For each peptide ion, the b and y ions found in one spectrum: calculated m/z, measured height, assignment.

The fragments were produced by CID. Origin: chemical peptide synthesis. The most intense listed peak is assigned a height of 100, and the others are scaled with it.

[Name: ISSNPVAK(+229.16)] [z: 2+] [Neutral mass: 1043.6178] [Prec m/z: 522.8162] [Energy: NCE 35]
ProductMz | Relative (%) | label
----- | ----- | -----
201.123 | 10 | b(2)+
288.155 | 6 | b(3)+
322.221 | 43 | y(4)++
376.276 | 59 | y(1)+
379.242 | 17 | y(5)++
402.198 | 35 | b(4)+
422.758 | 21 | y(6)++
447.313 | 51 | y(2)+
466.274 | 14 | y(7)++
499.251 | 10 | b(5)+
546.381 | 15 | y(3)+
598.320 | 12 | b(6)+
643.434 | 100 | y(4)+
669.357 | 18 | b(7)+
757.477 | 7 | y(5)+
844.509 | 5 | y(6)+

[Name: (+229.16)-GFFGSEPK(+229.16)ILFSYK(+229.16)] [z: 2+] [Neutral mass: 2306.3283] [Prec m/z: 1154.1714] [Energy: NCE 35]
ProductMz | Relative (%) | label
----- | ----- | -----
376.276 | 13 | y(1)+
434.260 | 12 | b(2)+
539.339 | 12 | y(2)+
581.328 | 13 | b(3)+
626.371 | 22 | y(3)+
638.350 | 13 | b(4)+
654.871 | 11 | b(8)++
711.413 | 10 | b(9)++
725.382 | 19 | b(5)+
727.463 | 49 | y(8)++
767.955 | 20 | b(10)++
773.440 | 33 | y(4)+
791.984 | 3 | y(9)++
835.500 | 7 | y(10)++
841.490 | 18 | b(11)++
854.425 | 73 | b(6)+
864.011 | 13 | y(11)++
885.006 | 13 | b(12)++
886.524 | 38 | y(5)+
937.545 | 15 | y(12)++
951.477 | 3 | b(7)+
966.537 | 9 | b(13)++
999.608 | 19 | y(6)+
1011.079 | 16 | y(13)++
1308.735 | 23 | b(8)+
1356.865 | 4 | y(7)+
1421.819 | 29 | b(9)+
1453.918 | 100 | y(8)+
1534.903 | 21 | b(10)+
1582.961 | 9 | y(9)+
1669.993 | 3 | y(10)+
1681.972 | 18 | b(11)+
1727.014 | 18 | y(11)+
1769.004 | 11 | b(12)+
1874.083 | 7 | y(12)+
1932.067 | 6 | b(13)+

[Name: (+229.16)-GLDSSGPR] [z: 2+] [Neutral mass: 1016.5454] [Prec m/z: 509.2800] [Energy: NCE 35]
ProductMz | Relative (%) | label
----- | ----- | -----
175.119 | 7 | y(1)+
272.172 | 3 | y(2)+
287.192 | 9 | b(1)+
329.193 | 3 | y(3)+
400.276 | 17 | b(2)+
416.225 | 5 | y(4)+
503.257 | 100 | y(5)+
515.303 | 96 | b(3)+
602.335 | 10 | b(4)+
618.284 | 7 | y(6)+
689.367 | 19 | b(5)+
731.368 | 3 | y(7)+
746.388 | 35 | b(6)+
843.441 | 9 | b(7)+

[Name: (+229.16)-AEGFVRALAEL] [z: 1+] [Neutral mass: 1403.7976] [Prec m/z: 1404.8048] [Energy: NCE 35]
ProductMz | Relative (%) | label
----- | ----- | -----
430.250 | 3 | b(2)+
487.271 | 4 | b(3)+
634.340 | 15 | b(4)+
672.404 | 3 | y(6)+
733.408 | 13 | b(5)+
771.472 | 2 | y(7)+
889.509 | 17 | b(6)+
918.541 | 5 | y(8)+
960.546 | 4 | b(7)+
975.562 | 100 | y(9)+
1073.630 | 7 | b(8)+
1104.605 | 3 | y(10)+
1144.668 | 14 | b(9)+
1273.710 | 81 | b(10)+

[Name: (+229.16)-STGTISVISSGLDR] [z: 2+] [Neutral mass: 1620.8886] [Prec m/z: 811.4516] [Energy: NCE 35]
ProductMz | Relative (%) | label
----- | ----- | -----
290.146 | 3 | y(2)+
317.202 | 21 | b(1)+
374.203 | 5 | y(7)++
418.250 | 16 | b(2)+
460.251 | 12 | y(4)+
475.271 | 16 | b(3)+
547.283 | 18 | y(5)+
574.320 | 1 | y(11)++
576.319 | 49 | b(4)+
602.830 | 1 | y(12)++
634.315 | 39 | y(6)+
689.403 | 43 | b(5)+
747.400 | 42 | y(7)+
776.435 | 39 | b(6)+
846.468 | 20 | y(8)+
875.504 | 58 | b(7)+
933.500 | 70 | y(9)+
988.588 | 66 | b(8)+
1046.584 | 29 | y(10)+
1075.620 | 21 | b(9)+
1147.632 | 14 | y(11)+
1162.652 | 7 | b(10)+
1204.653 | 37 | y(12)+
1219.673 | 9 | b(11)+
1305.701 | 43 | y(13)+
1332.757 | 7 | b(12)+
1447.784 | 100 | b(13)+

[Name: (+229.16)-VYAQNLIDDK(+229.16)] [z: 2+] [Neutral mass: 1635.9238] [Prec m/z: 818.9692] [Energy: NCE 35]
ProductMz | Relative (%) | label
----- | ----- | -----
329.239 | 26 | b(1)+
376.276 | 96 | y(1)+
473.774 | 5 | y(6)++
491.303 | 77 | y(2)+
492.302 | 38 | b(2)+
563.339 | 20 | b(3)+
606.330 | 36 | y(3)+
654.854 | 2 | y(9)++
691.398 | 30 | b(4)+
719.414 | 30 | y(4)+
832.498 | 19 | y(5)+
918.525 | 45 | b(6)+
946.541 | 32 | y(6)+
1031.609 | 34 | b(7)+
1074.599 | 10 | y(7)+
1145.636 | 38 | y(8)+
1146.636 | 100 | b(8)+
1261.663 | 91 | b(9)+
1308.700 | 53 | y(9)+

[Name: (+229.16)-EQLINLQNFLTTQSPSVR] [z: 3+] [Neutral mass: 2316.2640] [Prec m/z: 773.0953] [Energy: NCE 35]
ProductMz | Relative (%) | label
----- | ----- | -----
273.156 | 2 | y(5)++
359.213 | 3 | b(1)+
361.219 | 5 | y(3)+
387.709 | 5 | y(7)++
458.272 | 100 | y(4)+
487.271 | 5 | b(2)+
494.775 | 2 | y(9)++
545.304 | 97 | y(5)+
568.309 | 9 | y(10)++
600.355 | 12 | b(3)+
625.330 | 17 | y(11)++
673.363 | 40 | y(6)+
689.360 | 9 | y(12)++
713.440 | 36 | b(4)+
745.902 | 41 | y(13)++
802.923 | 10 | y(14)++
827.482 | 12 | b(5)+
859.465 | 10 | y(15)++
875.458 | 38 | y(8)+
916.007 | 22 | y(16)++
940.567 | 14 | b(6)+
980.037 | 7 | y(17)++
988.542 | 36 | y(9)+
1068.625 | 14 | b(7)+
1135.611 | 3 | y(10)+
1182.668 | 5 | b(8)+
1249.654 | 3 | y(11)+
1329.736 | 7 | b(9)+
1377.712 | 2 | y(12)+
1442.820 | 5 | b(10)+
1644.916 | 2 | b(12)+

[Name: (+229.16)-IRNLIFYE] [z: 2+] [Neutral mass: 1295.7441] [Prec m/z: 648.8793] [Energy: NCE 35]
ProductMz | Relative (%) | label
----- | ----- | -----
311.124 | 25 | y(2)+
343.254 | 2 | b(1)+
363.745 | 8 | b(4)++
420.287 | 22 | b(5)++
458.192 | 4 | y(3)+
477.756 | 1 | y(7)++
493.821 | 57 | b(6)++
499.355 | 4 | b(2)+
571.276 | 2 | y(4)+
575.353 | 100 | b(7)++
613.398 | 3 | b(3)+
726.482 | 5 | b(4)+
839.566 | 35 | b(5)+
954.504 | 6 | y(7)+
986.635 | 40 | b(6)+
1149.698 | 4 | b(7)+

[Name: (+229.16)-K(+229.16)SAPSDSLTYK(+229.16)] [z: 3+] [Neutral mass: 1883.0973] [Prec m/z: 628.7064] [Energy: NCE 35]
ProductMz | Relative (%) | label
----- | ----- | -----
294.218 | 3 | b(1)++
337.734 | 6 | b(2)++
373.252 | 15 | b(3)++
376.276 | 31 | y(1)+
377.239 | 7 | y(4)++
421.779 | 2 | b(4)++
465.295 | 6 | b(5)++
478.269 | 3 | y(6)++
521.785 | 4 | y(7)++
522.808 | 100 | b(6)++
539.339 | 27 | y(2)+
566.324 | 28 | b(7)++
570.311 | 10 | y(8)++
587.428 | 10 | b(1)+
605.829 | 13 | y(9)++
640.387 | 30 | y(3)+
649.346 | 2 | y(10)++
673.390 | 21 | b(9)++
674.460 | 6 | b(2)+
745.497 | 12 | b(3)+
753.471 | 10 | y(4)+
754.922 | 7 | b(10)++
840.503 | 39 | y(5)+
842.550 | 5 | b(4)+
929.582 | 1 | b(5)+
955.530 | 2 | y(6)+
1042.562 | 3 | y(7)+
1044.609 | 3 | b(6)+
1131.641 | 2 | b(7)+
1139.615 | 8 | y(8)+

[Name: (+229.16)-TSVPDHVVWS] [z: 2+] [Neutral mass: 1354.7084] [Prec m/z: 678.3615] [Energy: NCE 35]
ProductMz | Relative (%) | label
----- | ----- | -----
292.129 | 3 | y(2)+
391.198 | 2 | y(3)+
418.250 | 1 | b(2)+
420.206 | 18 | y(7)++
433.732 | 51 | b(6)++
469.740 | 10 | y(8)++
483.266 | 67 | b(7)++
490.266 | 1 | y(4)+
517.318 | 14 | b(3)+
532.801 | 100 | b(8)++
614.371 | 2 | b(4)+
625.840 | 93 | b(9)++
627.325 | 33 | y(5)+
729.398 | 21 | b(5)+
839.405 | 6 | y(7)+
866.457 | 10 | b(6)+
965.525 | 18 | b(7)+
1064.594 | 7 | b(8)+

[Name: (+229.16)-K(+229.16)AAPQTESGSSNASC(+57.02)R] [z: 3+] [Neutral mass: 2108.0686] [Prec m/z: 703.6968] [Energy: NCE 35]
ProductMz | Relative (%) | label
----- | ----- | -----
247.113 | 2 | y(4)++
294.218 | 13 | b(1)++
329.736 | 33 | b(2)++
335.150 | 2 | y(2)+
365.255 | 73 | b(3)++
391.167 | 1 | y(7)++
413.781 | 2 | b(4)++
419.677 | 3 | y(8)++
422.182 | 18 | y(3)+
477.810 | 73 | b(5)++
493.219 | 5 | y(4)+
527.715 | 2 | y(10)++
528.334 | 36 | b(6)++
578.238 | 10 | y(11)++
587.428 | 24 | b(1)+
592.856 | 100 | b(7)++
607.262 | 23 | y(5)+
636.372 | 42 | b(8)++
642.268 | 13 | y(12)++
658.465 | 35 | b(2)+
664.882 | 27 | b(9)++
690.794 | 30 | y(13)++
694.294 | 68 | y(6)+
708.398 | 4 | b(10)++
726.313 | 2 | y(14)++
729.502 | 44 | b(3)+
751.914 | 9 | b(11)++
781.326 | 20 | y(7)+
808.936 | 10 | b(12)++
826.555 | 4 | b(4)+
838.347 | 38 | y(8)+
844.454 | 26 | b(13)++
887.970 | 7 | b(14)++
925.379 | 66 | y(9)+
954.614 | 8 | b(5)+
967.986 | 14 | b(15)++
1054.422 | 13 | y(10)+
1055.661 | 12 | b(6)+
1155.469 | 27 | y(11)+
1184.704 | 5 | b(7)+
1380.581 | 26 | y(13)+
1522.655 | 2 | y(15)+

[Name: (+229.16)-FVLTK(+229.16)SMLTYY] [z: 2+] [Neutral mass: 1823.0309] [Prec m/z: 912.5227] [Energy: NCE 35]
ProductMz | Relative (%) | label
----- | ----- | -----
345.145 | 2 | y(2)+
377.239 | 13 | b(1)+
476.307 | 15 | b(2)+
524.352 | 13 | b(5)++
559.276 | 3 | y(4)+
567.807 | 21 | y(7)++
589.391 | 11 | b(3)+
618.331 | 12 | y(8)++
633.388 | 49 | b(7)++
674.873 | 3 | y(9)++
690.439 | 98 | b(4)+
740.454 | 100 | b(9)++
777.349 | 2 | y(6)+
821.986 | 57 | b(10)++
1047.697 | 5 | b(5)+
1134.729 | 13 | b(6)+
1235.654 | 14 | y(8)+
1265.769 | 4 | b(7)+
1348.738 | 14 | y(9)+
1378.853 | 6 | b(8)+
1447.807 | 10 | y(10)+
1479.901 | 2 | b(9)+

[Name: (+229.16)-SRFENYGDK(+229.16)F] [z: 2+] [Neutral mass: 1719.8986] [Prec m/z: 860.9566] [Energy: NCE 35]
ProductMz | Relative (%) | label
----- | ----- | -----
473.303 | 6 | b(2)+
523.344 | 81 | y(2)+
599.788 | 11 | b(8)++
620.372 | 5 | b(3)+
638.371 | 2 | y(3)+
695.393 | 7 | y(4)+
702.859 | 2 | y(9)++
749.414 | 16 | b(4)+
778.417 | 16 | b(9)++
863.457 | 2 | b(5)+
972.499 | 15 | y(6)+
1026.521 | 3 | b(6)+
1083.542 | 4 | b(7)+
1101.541 | 8 | y(7)+
1198.569 | 100 | b(8)+
1248.610 | 6 | y(8)+